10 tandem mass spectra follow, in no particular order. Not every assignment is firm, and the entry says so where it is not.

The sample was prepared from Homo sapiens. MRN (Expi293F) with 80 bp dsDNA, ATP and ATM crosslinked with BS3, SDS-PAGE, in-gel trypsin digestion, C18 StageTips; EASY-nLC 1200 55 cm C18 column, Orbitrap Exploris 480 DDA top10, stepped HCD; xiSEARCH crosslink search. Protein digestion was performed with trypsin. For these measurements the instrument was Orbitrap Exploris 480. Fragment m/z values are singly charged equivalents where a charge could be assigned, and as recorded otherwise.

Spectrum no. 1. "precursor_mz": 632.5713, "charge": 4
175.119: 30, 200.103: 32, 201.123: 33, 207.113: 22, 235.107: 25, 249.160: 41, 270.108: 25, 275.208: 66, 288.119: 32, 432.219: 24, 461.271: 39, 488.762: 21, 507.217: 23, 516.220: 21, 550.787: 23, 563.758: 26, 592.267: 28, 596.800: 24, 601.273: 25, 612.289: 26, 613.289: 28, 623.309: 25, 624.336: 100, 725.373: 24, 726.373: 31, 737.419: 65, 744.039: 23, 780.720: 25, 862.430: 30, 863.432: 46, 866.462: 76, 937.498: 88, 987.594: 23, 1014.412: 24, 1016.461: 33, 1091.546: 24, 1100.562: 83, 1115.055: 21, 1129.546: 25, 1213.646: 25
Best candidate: VAQSC(+57.02)AAH(+57.02)FTALLYAEIYADKK
Posterior probability: 35%
Measured neutral mass: 2526.256 Da
Explained peaks:
275.208,y2
461.271,y4
624.336,y5
737.419,y6
866.462,y7
937.498,y8
1100.562,y9
550.787,y9++
1213.646,y10
1115.055,y19++
601.273,b11++
592.267,b11-H2O++
200.103,int AQ
207.113,int YA-CO
235.107,int YA

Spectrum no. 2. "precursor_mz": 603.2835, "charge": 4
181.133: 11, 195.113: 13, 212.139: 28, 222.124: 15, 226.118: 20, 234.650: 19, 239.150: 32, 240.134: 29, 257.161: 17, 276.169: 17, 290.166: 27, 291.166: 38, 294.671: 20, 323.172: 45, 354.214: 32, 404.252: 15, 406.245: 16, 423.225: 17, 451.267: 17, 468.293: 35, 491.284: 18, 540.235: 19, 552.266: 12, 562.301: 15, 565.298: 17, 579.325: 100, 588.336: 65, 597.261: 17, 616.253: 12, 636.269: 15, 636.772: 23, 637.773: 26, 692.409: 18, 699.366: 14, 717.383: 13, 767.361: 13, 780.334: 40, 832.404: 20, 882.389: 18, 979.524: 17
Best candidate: KQPPQIESFYPPLDEPSIGSK with an iron(III) ion in place of three protons (+52.911 Da) (unlocalised)
Posterior probability: 90%
Measured neutral mass: 2409.105 Da
Explained peaks:
291.166,y3
404.252,y4
491.284,y5
588.336,y6
294.671,y6++
717.383,y7
832.404,y8
257.161,b2
354.214,b3
451.267,b4
579.325,b5
290.166,b5++
692.409,b6
636.269,b10++
699.366,y7-H2O
239.150,b2-H2O
240.134,b2-NH3
562.301,b5-NH3
195.113,int PP
226.118,int QP
323.172,int QPP
423.225,int PPLD
552.266,int PPLDE
636.772,b10++ 13C

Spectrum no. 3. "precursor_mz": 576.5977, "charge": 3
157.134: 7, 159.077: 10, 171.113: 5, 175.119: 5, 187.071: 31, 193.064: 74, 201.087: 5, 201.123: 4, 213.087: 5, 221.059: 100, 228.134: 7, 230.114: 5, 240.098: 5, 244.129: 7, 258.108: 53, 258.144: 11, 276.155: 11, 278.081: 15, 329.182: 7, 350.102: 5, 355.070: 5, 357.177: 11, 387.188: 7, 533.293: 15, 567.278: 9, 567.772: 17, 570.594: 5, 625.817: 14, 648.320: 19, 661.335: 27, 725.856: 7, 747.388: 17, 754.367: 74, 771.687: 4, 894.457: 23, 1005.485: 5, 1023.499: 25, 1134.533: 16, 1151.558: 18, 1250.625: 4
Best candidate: GM(+31.99)GEAVQEFVDKEEK
Posterior probability: 90%
Modifications: dioxidation on M2; Share of listed intensity explained: 95%; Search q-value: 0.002; Measured neutral mass: 1726.771 Da
Explained peaks:
276.155,y2
533.293,y4
648.320,y5
747.388,y6
894.457,y7
1023.499,y8
1151.558,y9
1250.625,y10
625.817,y10++
661.335,y11++
725.856,y12++
754.367,y13++
221.059,b2
278.081,b3
258.144,y2-H2O
387.188,y3-H2O
1005.485,y8-H2O
1134.533,y9-NH3
567.278,y9-H2O++
567.772,y9-NH3++
193.064,a2
570.594,precursor-H2O+++
159.077,int GE-CO
171.113,int AV
187.071,int GE
201.087,int EA
228.134,int VQ
230.114,int QE-CO
240.098,int QE-H2O
244.129,int DK
258.108,int QE
350.102,int M(+31.99)GE
357.177,int VQE

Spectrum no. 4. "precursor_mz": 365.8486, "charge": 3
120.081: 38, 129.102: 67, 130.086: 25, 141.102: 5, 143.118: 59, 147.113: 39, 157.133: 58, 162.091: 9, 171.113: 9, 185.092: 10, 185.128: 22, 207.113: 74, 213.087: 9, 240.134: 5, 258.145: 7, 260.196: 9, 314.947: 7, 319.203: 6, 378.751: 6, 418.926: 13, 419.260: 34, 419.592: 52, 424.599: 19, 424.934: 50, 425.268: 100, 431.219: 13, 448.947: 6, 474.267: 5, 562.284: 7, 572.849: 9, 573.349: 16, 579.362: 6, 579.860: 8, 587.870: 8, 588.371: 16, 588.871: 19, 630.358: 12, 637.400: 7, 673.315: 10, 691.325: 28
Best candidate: SFGIEDK(+57.02)DK
Posterior probability: 60%
Close rivals: SFGIED(+57.02)KDK (5%); SFGIEDKD(+57.02)K (5%)
Localization is not certain.
Measured neutral mass: 1094.524 Da
Explained peaks (best match):
147.113,y1
562.284,y4
691.325,y5
431.219,y7++
129.102,y1-H2O
130.086,y1-NH3
673.315,y5-H2O
207.113,a2
120.081,immonium F

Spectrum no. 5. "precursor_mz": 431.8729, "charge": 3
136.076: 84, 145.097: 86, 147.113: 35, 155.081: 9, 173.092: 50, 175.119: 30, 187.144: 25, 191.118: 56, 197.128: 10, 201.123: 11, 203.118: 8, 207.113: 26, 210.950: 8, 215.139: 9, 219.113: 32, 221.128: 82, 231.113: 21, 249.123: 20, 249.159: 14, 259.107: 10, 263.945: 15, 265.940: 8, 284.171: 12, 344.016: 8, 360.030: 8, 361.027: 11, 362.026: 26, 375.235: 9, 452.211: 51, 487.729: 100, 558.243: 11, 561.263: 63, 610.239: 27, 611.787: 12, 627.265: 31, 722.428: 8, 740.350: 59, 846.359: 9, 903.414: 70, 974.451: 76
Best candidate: ATFAYIS(-18.01)NC(+57.02)HK
Posterior probability: 90%
Modifications: dehydration on S7 and carbamidomethylation on C9; Share of listed intensity explained: 80%; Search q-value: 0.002; Measured neutral mass: 1292.597 Da
Explained peaks:
147.113,y1
284.171,y2
558.243,y4
627.265,y5
740.350,y6
903.414,y7
452.211,y7++
974.451,y8
487.729,y8++
561.263,y9++
611.787,y10++
173.092,b2
610.239,y5-NH3
155.081,b2-H2O
145.097,a2
191.118,int FA-CO
219.113,int FA
221.128,int TF-CO
231.113,int TF-H2O
249.123,int TF
136.076,immonium Y

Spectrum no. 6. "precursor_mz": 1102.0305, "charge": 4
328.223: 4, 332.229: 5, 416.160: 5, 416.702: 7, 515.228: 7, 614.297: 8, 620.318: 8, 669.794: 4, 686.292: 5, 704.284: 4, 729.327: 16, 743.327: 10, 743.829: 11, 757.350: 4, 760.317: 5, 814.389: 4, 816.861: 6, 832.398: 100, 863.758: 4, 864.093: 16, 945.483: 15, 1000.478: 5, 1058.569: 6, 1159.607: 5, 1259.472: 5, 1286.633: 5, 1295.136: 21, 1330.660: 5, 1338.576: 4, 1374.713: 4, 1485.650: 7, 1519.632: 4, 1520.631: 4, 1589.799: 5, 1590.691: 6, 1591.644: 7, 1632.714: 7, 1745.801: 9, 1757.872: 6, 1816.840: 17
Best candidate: LITEENEEEHNFFLAPGTC(+57.02)VVDTGITNSQTLIPDC(+57.02)QK(+57.02)K
Posterior probability: 35%
Measured neutral mass: 4404.093 Da
Explained peaks:
332.229,y2
620.318,y4
832.398,y6
416.702,y6++
945.483,y7
1058.569,y8
1159.607,y9
1374.713,y11
1589.799,y13
1295.136,y23++
863.758,y23+++
1330.660,y24++
328.223,b3
1338.576,b11
669.794,b11++
1485.650,b12
743.327,b12++
1632.714,b13
816.861,b13++
1745.801,b14
1816.840,b15
814.389,y6-H2O
1286.633,y23-NH3++
416.160,int PGTC(+57.02)
515.228,int PGTC(+57.02)V
614.297,int PGTC(+57.02)VV
686.292,int PDC(+57.02)QK(+57.02)
743.829,b12++ 13C

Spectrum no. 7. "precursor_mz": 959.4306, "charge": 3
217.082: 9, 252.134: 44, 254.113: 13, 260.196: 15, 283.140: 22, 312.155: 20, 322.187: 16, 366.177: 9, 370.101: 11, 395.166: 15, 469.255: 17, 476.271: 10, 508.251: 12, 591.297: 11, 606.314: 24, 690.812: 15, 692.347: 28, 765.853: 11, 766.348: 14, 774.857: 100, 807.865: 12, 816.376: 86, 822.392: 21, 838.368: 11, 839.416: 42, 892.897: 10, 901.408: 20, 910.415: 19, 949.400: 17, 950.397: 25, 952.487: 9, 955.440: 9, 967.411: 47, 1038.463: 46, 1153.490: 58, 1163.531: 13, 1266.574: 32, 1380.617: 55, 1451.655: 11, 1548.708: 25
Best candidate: EQHLSENEPVDTN(+0.98)SDNNLFTDTDLK
Posterior probability: 35%
Close rivals: EQHLSENEPVDTNSDNN(+0.98)LFTDTDLK (25%); EQHLSENEPVDTNSDN(+0.98)NLFTDTDLK (25%)
Localization is not certain.
Measured neutral mass: 2875.270 Da
Explained peaks (best match):
260.196,y2
476.271,y4
591.297,y5
692.347,y6
839.416,y7
955.440,y17++
395.166,b3
508.251,b4
838.368,b7
967.411,b8
1163.531,b10
822.392,y7-NH3
949.400,b8-H2O
312.155,int PVD

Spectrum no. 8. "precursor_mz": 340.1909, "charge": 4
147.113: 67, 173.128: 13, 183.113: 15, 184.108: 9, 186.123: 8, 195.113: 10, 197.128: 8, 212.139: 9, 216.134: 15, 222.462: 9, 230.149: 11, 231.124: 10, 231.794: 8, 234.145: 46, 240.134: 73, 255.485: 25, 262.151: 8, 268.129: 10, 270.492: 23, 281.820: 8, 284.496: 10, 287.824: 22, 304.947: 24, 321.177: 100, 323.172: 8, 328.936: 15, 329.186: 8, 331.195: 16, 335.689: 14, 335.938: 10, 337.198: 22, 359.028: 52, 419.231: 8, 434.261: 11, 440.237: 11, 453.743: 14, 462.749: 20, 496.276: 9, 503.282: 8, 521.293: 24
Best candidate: TKHGEK(+57.02)VSLSSK
Posterior probability: 60%
Close rivals: TKHGE(+57.02)KVSLSSK (10%)
Localization is not certain.
Measured neutral mass: 1356.734 Da
Explained peaks (best match):
147.113,y1
234.145,y2
321.177,y3
434.261,y4
521.293,y5
496.276,y9++
230.149,b2
184.108,b3++
419.231,b7++
462.749,b8++
216.134,y2-H2O
503.282,y5-H2O
212.139,b2-H2O
453.743,b8-H2O++
335.689,precursor-H2O++++
335.938,precursor-NH3++++

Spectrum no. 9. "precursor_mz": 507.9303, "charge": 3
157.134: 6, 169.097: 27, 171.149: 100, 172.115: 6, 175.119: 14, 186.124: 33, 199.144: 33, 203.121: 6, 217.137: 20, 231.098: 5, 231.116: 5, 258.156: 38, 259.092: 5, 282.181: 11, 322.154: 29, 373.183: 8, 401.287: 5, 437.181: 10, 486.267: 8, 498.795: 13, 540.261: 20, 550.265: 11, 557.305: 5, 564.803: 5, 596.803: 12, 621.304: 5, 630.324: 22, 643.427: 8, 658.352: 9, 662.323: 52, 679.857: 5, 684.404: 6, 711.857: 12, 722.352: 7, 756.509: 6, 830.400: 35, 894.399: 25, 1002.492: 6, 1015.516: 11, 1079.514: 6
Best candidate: VVMLK(+57.02)GDTALDM(+15.99)R
Posterior probability: 70%
Measured neutral mass: 1520.769 Da
Explained peaks:
175.119,y1
322.154,y2
437.181,y3
550.265,y4
621.304,y5
722.352,y6
894.399,y8
1079.514,y9
540.261,y9++
596.803,y10++
662.323,y11++
711.857,y12++
199.144,b2
258.156,y2-CH4SO
373.183,y3-CH4SO
486.267,y4-CH4SO
557.305,y5-CH4SO
658.352,y6-CH4SO
830.400,y8-CH4SO
1015.516,y9-CH4SO
564.803,y10-CH4SO++
630.324,y11-CH4SO++
679.857,y12-CH4SO++
171.149,a2
203.121,int VM-CO
231.116,int VM

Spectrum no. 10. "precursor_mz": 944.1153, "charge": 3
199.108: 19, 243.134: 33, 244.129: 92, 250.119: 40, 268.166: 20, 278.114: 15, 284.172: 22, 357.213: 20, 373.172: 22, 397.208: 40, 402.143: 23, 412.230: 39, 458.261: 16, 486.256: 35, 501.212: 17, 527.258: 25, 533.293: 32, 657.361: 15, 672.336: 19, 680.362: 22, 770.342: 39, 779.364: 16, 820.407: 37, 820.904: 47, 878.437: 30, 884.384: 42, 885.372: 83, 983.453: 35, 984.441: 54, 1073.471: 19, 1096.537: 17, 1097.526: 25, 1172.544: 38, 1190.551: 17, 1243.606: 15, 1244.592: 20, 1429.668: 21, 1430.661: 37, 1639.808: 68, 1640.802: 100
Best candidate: SGVLEWC(+57.02)TGTVPIGEFLVN(+0.98)NEDGAHK
Posterior probability: 95%
Modifications: carbamidomethylation on C7 and deamidation on N19; Share of listed intensity explained: 64%; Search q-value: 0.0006; Measured neutral mass: 2829.324 Da
Explained peaks:
284.172,y2
412.230,y4
527.258,y5
770.342,y7
885.372,y8
984.441,y9
1097.526,y10
1244.592,y11
1430.661,y13
1640.802,y15
820.904,y15++
244.129,b3
357.213,b4
486.256,b5
672.336,b6
1190.551,b11
1073.471,b10-H2O
1172.544,b11-H2O
458.261,a5
243.134,int LE
268.166,int PIG
397.208,int PIGE
657.361,int PIGEFL